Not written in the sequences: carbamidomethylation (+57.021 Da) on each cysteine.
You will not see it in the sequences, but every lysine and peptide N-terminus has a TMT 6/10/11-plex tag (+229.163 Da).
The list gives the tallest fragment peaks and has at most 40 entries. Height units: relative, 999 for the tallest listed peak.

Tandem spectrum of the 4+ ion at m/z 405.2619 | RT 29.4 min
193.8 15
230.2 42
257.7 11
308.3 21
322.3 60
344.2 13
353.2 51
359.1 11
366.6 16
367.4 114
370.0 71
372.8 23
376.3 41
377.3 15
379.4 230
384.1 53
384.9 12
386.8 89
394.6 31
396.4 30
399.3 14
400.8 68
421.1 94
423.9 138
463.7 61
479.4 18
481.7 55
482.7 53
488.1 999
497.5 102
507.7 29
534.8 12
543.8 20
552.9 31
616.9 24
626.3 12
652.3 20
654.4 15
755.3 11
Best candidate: RQEELKK
Estimated probability: 50%
Other contenders: RQEEIKK 50%
Observed mass: 1617.018 Da
Peak labels for the first candidate:
m/z 376.3: y1
m/z 367.4: y2^2
m/z 423.9: y3^2
m/z 488.1: y4^2
m/z 552.9: y5^2
m/z 616.9: y6^2
m/z 322.3: b3^2
m/z 386.8: b4^2
m/z 400.8: p-H2O^4
m/z 377.3: y1 iso1

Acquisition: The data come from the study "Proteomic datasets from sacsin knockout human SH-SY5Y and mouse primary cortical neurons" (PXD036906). Derived from Mus musculus. Protease used: trypsin. The technique used to fragment the peptides was CID. Low-resolution MS/MS; allow 0.5 m/z on fragment masses.